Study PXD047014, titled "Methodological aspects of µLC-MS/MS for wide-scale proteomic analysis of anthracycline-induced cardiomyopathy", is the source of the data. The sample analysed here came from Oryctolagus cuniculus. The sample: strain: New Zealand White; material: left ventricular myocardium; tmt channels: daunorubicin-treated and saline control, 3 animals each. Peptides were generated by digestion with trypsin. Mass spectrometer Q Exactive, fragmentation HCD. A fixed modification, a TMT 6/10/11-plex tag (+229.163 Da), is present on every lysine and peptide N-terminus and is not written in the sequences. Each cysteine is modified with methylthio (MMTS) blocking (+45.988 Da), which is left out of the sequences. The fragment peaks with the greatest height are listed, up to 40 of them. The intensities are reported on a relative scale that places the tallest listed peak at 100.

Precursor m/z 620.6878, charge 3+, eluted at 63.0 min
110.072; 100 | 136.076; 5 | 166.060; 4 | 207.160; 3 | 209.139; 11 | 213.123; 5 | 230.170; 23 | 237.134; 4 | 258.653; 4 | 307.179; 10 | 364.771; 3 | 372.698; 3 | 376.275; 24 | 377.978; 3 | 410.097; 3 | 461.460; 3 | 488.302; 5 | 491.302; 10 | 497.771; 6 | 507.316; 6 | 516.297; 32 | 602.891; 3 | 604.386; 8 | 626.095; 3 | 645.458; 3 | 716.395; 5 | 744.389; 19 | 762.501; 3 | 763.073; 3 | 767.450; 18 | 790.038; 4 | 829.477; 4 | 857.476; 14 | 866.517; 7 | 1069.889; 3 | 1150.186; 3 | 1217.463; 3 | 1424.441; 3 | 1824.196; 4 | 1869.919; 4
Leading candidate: TGQPMIHVYLDK (confident, 99%)
Mods: only the fixed ones; Theoretical neutral mass: 1859.0381 Da; Error: +1.9 ppm; Intensity explained: 77%; Cleavages seen: 8 of 11; Order not shown by the fragments: T1-Q3, P4-M5
Marked peaks:
376.28 y1
491.30 y2
604.39 y3
767.45 y4
866.52 y5
516.30 b3
744.39 b5
857.48 b6
497.77 b7++
488.30 a3
716.40 a5
829.48 a6
209.14 HV-CO internal
237.13 HV internal
110.07 H immonium
136.08 Y immonium
230.17 intact tag